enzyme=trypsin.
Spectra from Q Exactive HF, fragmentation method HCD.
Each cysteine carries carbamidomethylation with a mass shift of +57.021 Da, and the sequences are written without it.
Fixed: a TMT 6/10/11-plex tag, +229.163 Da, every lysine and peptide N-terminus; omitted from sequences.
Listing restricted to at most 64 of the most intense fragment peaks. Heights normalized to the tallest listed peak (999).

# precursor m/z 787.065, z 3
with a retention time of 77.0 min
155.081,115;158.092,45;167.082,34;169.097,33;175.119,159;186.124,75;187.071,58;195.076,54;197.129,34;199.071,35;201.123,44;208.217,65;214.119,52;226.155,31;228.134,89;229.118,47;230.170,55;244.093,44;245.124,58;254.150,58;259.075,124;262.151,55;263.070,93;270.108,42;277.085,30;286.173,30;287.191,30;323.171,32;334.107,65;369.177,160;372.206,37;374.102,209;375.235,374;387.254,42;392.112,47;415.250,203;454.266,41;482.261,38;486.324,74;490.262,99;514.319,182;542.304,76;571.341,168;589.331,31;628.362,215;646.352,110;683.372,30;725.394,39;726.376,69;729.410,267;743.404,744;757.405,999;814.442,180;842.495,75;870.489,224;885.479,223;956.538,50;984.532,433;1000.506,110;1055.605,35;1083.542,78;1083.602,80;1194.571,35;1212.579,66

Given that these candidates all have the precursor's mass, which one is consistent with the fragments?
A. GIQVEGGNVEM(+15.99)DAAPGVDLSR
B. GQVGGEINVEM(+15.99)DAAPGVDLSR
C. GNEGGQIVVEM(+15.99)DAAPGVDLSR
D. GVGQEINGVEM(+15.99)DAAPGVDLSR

B, GQVGGEINVEM(+15.99)DAAPGVDLSR. Matching b and y ions: 15 for A, 20 for B, 14 for C and 15 for D.

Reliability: 99%
Matched peaks:
- 155.081: internal PG
- 158.092: y1-NH3
- 169.097: internal AP
- 175.119: y1
- 186.124: internal NV-CO
- 187.071: internal GE
- 201.123: internal LS
- 214.119: internal NV
- 228.134: internal QV
- 229.118: internal VE
- 230.170: whole tag
- 244.093: internal GGE
- 245.124: y2-NH3
- 254.150: internal PGV
- 259.075: internal EM(+15.99)-H2O
- 262.151: y2
- 263.070: internal M(+15.99)D
- 277.085: internal EM(+15.99)
- 287.191: b1
- 334.107: internal M(+15.99)DA
- 369.177: internal PGVD
- 372.206: y7++
- 374.102: internal EM(+15.99)D-H2O
- 375.235: y3
- 387.254: a2
- 392.112: internal EM(+15.99)D
- 415.250: b2
- 482.261: internal PGVDL
- 486.324: a3
- 490.262: y4
- 514.319: b3
- 571.341: b4
- 589.331: y5
- 628.362: b5
- 646.352: y6
- 725.394: y7-H2O
- 726.376: y7-NH3
- 729.410: a6
- 743.404: y7
- 757.405: b6
- 814.442: y8
- 842.495: a7
- 870.489: b7
- 885.479: y9
- 956.538: a8
- 984.532: b8
- 1000.506: y10
- 1055.605: a9
- 1083.542: y11-CH4SO
- 1083.602: b9
- 1212.579: y12-CH4SO